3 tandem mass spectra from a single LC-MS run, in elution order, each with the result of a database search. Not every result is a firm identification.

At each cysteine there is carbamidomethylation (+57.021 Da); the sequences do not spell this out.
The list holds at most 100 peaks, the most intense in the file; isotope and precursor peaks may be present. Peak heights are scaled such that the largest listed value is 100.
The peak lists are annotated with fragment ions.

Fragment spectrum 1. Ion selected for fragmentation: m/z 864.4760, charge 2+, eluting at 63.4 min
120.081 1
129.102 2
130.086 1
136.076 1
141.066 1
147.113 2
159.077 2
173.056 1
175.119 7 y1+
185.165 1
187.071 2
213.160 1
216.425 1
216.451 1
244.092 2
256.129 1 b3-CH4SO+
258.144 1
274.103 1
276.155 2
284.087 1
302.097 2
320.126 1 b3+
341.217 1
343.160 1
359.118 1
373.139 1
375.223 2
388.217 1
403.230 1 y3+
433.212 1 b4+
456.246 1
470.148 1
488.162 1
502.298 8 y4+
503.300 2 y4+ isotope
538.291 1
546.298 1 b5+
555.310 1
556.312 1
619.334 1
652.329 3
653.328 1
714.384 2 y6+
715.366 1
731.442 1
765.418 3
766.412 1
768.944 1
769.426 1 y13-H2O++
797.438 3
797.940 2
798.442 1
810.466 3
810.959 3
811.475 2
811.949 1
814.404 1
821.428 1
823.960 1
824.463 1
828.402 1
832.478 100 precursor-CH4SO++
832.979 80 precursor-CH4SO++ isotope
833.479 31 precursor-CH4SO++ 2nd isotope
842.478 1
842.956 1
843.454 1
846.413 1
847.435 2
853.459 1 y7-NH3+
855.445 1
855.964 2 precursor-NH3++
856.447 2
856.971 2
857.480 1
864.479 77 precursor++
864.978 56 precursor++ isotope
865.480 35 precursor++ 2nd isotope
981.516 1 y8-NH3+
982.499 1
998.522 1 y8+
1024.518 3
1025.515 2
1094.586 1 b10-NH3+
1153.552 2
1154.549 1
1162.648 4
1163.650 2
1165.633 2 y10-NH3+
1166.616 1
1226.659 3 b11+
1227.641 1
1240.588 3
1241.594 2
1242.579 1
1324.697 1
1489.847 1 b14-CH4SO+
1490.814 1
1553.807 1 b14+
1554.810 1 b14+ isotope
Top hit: TAM[Oxidation]LLALQRPDVVER
Conf.: 0.60
Other possibilities: none close

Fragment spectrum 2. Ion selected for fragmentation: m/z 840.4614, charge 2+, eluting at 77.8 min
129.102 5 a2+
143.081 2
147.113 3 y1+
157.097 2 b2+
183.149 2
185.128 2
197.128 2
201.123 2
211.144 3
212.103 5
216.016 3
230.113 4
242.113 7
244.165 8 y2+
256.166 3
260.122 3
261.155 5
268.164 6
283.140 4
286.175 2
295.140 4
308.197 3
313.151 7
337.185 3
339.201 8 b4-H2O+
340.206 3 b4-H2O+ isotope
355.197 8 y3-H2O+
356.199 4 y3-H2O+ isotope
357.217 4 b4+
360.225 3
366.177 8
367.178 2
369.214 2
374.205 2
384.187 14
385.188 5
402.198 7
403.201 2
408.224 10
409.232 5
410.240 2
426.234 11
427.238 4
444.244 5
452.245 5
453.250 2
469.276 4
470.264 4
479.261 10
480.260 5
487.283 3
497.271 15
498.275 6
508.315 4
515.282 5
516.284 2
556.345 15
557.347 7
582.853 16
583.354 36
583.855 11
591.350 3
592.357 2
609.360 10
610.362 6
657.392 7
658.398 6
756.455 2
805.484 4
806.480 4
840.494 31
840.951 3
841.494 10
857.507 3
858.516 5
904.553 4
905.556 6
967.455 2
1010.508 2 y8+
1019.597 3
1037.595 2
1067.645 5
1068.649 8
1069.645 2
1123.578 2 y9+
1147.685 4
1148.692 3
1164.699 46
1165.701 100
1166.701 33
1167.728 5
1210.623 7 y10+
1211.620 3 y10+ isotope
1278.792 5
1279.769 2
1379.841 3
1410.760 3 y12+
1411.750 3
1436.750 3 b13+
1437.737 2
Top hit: GVISLSLNTHWVEPK
Conf.: 0.90
Other possibilities: none close
Mass error: +2.4 ppm
Probably co-isolated: AASATLPPITVTPVVNK/2 at m/z 839.99, with b2+ 143.08, b3+ 230.11, y2+ 261.16, y3+ 360.23, b5+ 402.20, b6+ 515.28, y5+ 556.35, y6+ 657.39, y7+ 756.46, y8+ 857.51, y10+ 1067.65, y11+ 1164.70

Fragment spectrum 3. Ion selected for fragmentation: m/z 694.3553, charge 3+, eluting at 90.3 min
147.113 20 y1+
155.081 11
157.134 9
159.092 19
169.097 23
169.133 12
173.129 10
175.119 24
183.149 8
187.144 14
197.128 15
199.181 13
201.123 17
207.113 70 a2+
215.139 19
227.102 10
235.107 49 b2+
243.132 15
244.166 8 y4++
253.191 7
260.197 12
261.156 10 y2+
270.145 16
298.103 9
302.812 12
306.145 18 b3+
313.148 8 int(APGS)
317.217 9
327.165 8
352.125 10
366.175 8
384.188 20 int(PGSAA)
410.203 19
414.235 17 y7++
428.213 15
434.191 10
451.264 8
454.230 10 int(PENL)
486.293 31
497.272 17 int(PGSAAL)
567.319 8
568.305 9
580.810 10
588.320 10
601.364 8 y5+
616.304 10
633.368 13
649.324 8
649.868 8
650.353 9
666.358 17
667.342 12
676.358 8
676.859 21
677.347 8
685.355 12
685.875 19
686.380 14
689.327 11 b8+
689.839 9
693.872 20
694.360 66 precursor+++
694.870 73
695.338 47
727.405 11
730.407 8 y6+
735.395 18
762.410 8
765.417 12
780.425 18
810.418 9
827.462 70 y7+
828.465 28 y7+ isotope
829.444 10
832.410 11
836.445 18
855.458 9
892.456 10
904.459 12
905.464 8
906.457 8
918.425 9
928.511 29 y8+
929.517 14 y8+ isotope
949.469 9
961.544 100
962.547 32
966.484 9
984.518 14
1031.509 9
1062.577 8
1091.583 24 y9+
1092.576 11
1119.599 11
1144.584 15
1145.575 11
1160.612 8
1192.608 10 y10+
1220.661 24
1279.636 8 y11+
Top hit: SFAPGSAALSTYTPENLLNK
Conf.: 0.99
Other possibilities: none close
Mass error: -1.7 ppm

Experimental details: The sample material stems from Mus musculus. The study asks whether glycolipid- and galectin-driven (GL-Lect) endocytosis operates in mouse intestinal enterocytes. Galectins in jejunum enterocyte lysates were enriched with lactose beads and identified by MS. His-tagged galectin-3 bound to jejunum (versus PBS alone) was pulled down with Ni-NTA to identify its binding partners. For digestion, trypsin was used. Frag. method: HCD.